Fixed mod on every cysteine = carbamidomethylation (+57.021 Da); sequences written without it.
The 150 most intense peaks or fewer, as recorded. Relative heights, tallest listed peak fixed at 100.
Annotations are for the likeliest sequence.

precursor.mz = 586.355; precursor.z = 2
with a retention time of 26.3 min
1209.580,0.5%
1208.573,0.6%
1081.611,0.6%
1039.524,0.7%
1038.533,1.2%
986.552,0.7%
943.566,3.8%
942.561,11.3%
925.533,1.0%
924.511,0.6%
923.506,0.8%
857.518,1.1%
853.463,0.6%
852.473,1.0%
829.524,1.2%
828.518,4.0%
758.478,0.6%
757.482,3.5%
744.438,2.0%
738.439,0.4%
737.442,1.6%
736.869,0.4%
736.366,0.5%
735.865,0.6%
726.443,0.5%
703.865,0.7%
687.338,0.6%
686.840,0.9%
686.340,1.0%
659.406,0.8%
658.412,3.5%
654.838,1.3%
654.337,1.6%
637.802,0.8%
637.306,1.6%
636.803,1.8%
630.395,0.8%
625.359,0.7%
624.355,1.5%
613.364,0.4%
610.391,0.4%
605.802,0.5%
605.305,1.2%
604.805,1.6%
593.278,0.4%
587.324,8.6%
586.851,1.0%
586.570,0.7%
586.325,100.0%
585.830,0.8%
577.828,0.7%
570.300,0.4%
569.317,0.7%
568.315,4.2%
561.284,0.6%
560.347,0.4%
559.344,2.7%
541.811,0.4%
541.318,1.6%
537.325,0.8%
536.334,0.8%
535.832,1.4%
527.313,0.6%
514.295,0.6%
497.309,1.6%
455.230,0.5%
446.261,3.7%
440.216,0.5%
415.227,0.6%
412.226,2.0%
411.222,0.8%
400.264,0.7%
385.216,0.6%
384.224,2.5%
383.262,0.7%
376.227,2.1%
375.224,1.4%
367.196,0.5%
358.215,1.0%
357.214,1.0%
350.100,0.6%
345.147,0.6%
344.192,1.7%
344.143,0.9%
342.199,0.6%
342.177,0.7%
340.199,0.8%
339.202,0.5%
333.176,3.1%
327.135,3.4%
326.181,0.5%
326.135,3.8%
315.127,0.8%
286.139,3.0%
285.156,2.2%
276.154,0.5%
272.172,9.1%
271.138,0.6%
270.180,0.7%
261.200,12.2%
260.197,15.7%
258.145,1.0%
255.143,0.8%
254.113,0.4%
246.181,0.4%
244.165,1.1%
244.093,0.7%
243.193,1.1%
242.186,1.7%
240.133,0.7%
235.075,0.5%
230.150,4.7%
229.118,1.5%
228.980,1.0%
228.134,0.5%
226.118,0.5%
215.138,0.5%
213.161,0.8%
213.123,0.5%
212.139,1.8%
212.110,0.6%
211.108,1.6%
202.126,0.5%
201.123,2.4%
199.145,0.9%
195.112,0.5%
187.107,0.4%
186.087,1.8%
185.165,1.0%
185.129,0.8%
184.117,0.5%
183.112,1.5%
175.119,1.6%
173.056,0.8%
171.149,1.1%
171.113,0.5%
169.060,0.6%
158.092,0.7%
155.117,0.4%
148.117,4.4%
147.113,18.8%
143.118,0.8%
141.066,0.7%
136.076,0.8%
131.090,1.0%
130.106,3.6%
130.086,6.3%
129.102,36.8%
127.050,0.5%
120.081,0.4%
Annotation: 147.113 is y1 +K | 276.154 is y2 +E | 333.176 is y3 +G | 446.261 is y4 +L | 559.344 is y5 +I | 658.412 is y6 +V | 757.482 is y7 +V | 828.518 is y8 +A | 942.561 is y9 +N | 535.832 is y10++ +K | 230.150 is b2 +TK | 344.192 is b3 +N | 415.227 is b4 +A | 514.295 is b5 +V | 613.364 is b6 +V | 726.443 is b7 +I | 129.102 is y1-H2O | 130.086 is y1-NH3 | 258.145 is y2-H2O | 925.533 is y9-NH3 | 527.313 is y10-NH3++ | 212.139 is b2-H2O | 213.123 is b2-NH3 | 326.181 is b3-H2O | 270.180 is internal AVV | 285.156 is internal NAV | 383.262 is internal AVVI | 384.224 is internal NAVV | 130.106 is y1-H2O isotope | 131.090 is y1-NH3 isotope | 148.117 is y1 isotope | 536.334 is y10++ isotope | 560.347 is y5 isotope | 829.524 is y8 isotope | 943.566 is y9 isotope
Leading candidate: TKNAVVILGEK (99%)
Elemental formula: C52H94N14O16
Monoisotopic mass: 1170.6972 Da
Explained intensity: 34%
Bond coverage: 10 of 10
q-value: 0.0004
Observed mass: 1170.695 Da

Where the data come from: The sample: organism: Metallosphaera javensis and Candidatus Micrarchaeota ARM-1; material: whole cells; treatment: co-culture with symbiont ARM-1. Protein digestion was performed with trypsin. Tandem mass spectra were obtained on Orbitrap Exploris 480 by means of HCD fragmentation.